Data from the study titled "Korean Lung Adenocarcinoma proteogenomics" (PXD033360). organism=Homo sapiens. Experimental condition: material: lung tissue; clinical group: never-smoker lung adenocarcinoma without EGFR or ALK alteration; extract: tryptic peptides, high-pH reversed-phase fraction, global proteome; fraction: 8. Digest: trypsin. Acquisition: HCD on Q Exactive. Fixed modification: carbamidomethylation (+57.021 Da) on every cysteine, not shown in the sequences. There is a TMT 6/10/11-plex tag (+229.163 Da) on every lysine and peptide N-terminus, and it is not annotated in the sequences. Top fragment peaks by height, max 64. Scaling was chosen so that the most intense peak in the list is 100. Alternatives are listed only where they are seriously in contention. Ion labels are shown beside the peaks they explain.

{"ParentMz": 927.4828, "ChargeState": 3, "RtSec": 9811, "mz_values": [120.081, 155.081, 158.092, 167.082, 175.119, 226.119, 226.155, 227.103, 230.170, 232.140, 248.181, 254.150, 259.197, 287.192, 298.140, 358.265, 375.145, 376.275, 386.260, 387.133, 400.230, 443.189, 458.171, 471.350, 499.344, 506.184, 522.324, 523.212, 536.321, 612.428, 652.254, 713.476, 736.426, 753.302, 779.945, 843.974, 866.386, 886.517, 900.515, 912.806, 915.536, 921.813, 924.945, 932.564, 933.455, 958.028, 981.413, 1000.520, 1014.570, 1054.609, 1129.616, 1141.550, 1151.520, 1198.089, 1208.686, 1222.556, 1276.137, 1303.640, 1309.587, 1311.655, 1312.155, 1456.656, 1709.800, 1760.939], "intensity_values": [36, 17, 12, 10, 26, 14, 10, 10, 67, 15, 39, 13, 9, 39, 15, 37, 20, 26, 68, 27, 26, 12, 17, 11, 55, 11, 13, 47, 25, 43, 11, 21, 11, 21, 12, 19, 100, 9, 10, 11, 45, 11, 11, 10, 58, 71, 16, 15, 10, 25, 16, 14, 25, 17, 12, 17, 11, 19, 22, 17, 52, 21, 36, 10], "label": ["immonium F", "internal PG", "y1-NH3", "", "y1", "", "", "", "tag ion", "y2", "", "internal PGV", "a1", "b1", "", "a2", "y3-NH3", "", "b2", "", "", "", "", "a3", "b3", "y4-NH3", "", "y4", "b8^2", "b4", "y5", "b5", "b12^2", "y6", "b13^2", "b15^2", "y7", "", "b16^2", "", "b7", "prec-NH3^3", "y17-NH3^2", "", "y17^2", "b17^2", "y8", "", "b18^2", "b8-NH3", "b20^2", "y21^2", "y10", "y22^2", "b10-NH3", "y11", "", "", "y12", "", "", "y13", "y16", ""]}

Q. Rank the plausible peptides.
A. GVILTSDRPGVFSAGLDLTEMCGR, probability 0.99

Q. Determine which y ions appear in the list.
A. y1, y2, y4, y5, y6, y7, y8, y10, y11, y12, y13, y16, y17, y21 and y22.